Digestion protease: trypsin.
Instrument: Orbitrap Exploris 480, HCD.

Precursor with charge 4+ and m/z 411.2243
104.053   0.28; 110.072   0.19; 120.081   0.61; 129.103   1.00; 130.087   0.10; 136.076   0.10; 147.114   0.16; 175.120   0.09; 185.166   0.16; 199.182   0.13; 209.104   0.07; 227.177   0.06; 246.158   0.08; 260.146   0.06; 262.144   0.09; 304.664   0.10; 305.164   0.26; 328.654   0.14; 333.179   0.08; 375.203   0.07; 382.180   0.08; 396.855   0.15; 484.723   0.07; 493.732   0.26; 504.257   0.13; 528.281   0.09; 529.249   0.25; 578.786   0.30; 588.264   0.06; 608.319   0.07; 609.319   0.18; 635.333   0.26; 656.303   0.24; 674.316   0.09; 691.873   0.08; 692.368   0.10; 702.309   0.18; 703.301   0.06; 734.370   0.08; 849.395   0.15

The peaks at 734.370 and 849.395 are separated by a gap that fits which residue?
Gap of 115.025 observed, consistent with residue mass 115.027 for aspartate (D).

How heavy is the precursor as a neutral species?
1640.868 Da. Working: subtract the proton mass 1.00728 from the m/z, then multiply by 4.

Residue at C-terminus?
Lysine (K).

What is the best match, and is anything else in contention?
MKILVAHDGSEKADK 0.99

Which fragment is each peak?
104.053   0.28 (imm M); 110.072   0.19 (imm H); 120.081   0.61 (none); 129.103   1.00 (y1-H2O); 130.087   0.10 (y1-NH3); 136.076   0.10 (none); 147.114   0.16 (y1); 175.120   0.09 (none); 185.166   0.16 (none); 199.182   0.13 (none); 209.104   0.07 (none); 227.177   0.06 (none); 246.158   0.08 (none); 260.146   0.06 (b2); 262.144   0.09 (y2); 304.664   0.10 (none); 305.164   0.26 (none); 328.654   0.14 (none); 333.179   0.08 (y3); 375.203   0.07 (none); 382.180   0.08 (none); 396.855   0.15 (none); 484.723   0.07 (y9-H2O++); 493.732   0.26 (y9++); 504.257   0.13 (none); 528.281   0.09 (none); 529.249   0.25 (y10++); 578.786   0.30 (y11++); 588.264   0.06 (none); 608.319   0.07 (none); 609.319   0.18 (none); 635.333   0.26 (y12++); 656.303   0.24 (none); 674.316   0.09 (none); 691.873   0.08 (y13++); 692.368   0.10 (y13++ isotope); 702.309   0.18 (none); 703.301   0.06 (none); 734.370   0.08 (y7); 849.395   0.15 (y8)

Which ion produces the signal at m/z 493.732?
mz=493.732; ion=y9++; description=the last 9 residues (HDGSEKADK), charge 2+

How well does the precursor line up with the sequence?
Using the theoretical m/z of 411.2212, one obtains an error of +7.6 ppm.

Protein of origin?
Universal stress protein (C3Y92_05335, A0A4P6HIP6, Solidesulfovibrio carbinolicus), residues 1 to 15.

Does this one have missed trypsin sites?
Yes, 2; the enzyme did not cut after K2 and K12.